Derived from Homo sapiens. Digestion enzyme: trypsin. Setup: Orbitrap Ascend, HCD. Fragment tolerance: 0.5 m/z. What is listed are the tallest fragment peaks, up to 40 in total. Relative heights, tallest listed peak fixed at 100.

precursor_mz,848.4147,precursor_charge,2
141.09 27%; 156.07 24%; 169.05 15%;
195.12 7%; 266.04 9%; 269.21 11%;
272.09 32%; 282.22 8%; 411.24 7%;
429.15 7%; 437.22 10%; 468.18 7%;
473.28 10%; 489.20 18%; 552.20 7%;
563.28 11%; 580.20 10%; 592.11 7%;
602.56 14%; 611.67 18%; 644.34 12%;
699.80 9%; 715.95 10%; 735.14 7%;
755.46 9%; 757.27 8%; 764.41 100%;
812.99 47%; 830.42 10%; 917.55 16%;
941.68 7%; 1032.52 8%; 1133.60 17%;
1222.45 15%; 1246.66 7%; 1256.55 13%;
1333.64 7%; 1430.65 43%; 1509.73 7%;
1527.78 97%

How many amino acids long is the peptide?
16 amino acid residues.

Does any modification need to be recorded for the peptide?
Yes, it bears carbamidomethylation on C9 and a heavy SILAC label on R16.

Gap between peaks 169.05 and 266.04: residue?
A difference of 96.99 is observed; it matches proline (P), residue mass 97.05.

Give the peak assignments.
y2 at 272.09; y6 at 644.34; y7 at 757.27; y8 at 917.55; y9 at 1032.52; y10 at 1133.60; y11 at 1246.66; y12 at 1333.64; y13 at 1430.65; y13^2 at 715.95; y14 at 1527.78; y14^2 at 764.41; y15^2 at 812.99; b2 at 169.05; b3 at 266.04; b6 at 563.28; y4-H2O at 468.18; y14-H2O at 1509.73; y14-H2O^2 at 755.46; a2 at 141.09

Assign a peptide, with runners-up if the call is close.
APPPSLTDC[Carbamidomethyl]IGTVDSR[Label:13C(6)15N(4)]
Est. probability: 0.99
Other contenders: -

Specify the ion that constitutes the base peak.
Peak at m/z 764.41, assigned y14^2: the last 14 residues (PPSLTDCIGTVDSR), charge 2+.